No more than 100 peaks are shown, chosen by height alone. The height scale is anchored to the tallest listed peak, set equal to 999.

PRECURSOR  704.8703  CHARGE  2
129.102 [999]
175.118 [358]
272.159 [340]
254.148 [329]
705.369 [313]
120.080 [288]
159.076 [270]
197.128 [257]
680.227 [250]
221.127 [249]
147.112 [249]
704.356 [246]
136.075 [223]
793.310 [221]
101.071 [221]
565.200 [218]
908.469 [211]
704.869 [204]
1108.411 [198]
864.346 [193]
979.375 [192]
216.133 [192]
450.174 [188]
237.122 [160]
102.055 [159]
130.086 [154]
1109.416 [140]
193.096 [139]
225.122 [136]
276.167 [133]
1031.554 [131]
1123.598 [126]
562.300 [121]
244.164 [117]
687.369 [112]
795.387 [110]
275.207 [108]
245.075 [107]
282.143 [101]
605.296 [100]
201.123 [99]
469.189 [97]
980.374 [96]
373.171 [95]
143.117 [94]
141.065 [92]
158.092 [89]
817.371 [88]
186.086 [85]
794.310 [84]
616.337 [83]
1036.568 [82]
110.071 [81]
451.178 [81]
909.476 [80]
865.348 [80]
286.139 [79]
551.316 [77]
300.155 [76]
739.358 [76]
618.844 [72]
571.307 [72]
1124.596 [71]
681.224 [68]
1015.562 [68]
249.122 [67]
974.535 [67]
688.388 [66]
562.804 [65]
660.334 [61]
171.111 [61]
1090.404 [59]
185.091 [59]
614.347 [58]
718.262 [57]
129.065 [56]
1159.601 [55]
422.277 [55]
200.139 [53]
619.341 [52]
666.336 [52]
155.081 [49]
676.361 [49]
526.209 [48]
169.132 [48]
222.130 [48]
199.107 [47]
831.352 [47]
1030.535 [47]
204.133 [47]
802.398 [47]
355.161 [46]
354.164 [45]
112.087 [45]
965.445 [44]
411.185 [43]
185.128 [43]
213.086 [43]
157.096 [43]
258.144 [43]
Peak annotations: 147.112 y1 +K; 275.207 y2 +K; 422.277 y3 +F; 551.316 y4 +E; 666.336 y5 +D; 795.387 y6 +E; 908.469 y7 +L; 1036.568 y8 +K; 1123.598 y9 +S; 562.300 y9^2; 618.844 y10^2 +I; 676.361 y11^2 +D; 286.139 b3 +GDI; 373.171 b4 +S; 614.347 b6 +KL; 129.102 y1-H2O; 130.086 y1-NH3; 355.161 b4-H2O; 258.144 a3; 704.869 p^2; 102.055 imm(E); 120.080 imm(F); 562.804 y9^2+i; 619.341 y10^2+i; 705.369 p^2+i; 909.476 y7+i; 1124.596 y9+i
Top candidate: GDISKLEDEFKK - 0.99
Calculated mass: 1407.7246 Da | Error: +1.1 ppm | Explained intensity: 32% | Cleavages seen: 11 of 11 | Protein's organism: Phaeodactylum tricornutum | Stretches of unproven order: none

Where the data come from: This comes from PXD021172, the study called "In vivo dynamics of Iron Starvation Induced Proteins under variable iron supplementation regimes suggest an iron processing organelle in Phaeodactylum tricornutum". The sample was prepared from Phaeodactylum tricornutum. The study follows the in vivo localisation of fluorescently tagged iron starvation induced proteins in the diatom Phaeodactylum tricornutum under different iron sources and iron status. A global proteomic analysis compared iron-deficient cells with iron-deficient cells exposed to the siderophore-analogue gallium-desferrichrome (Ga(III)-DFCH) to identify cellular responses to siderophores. For digestion, trypsin was used. MS instrument: Q Exactive Plus.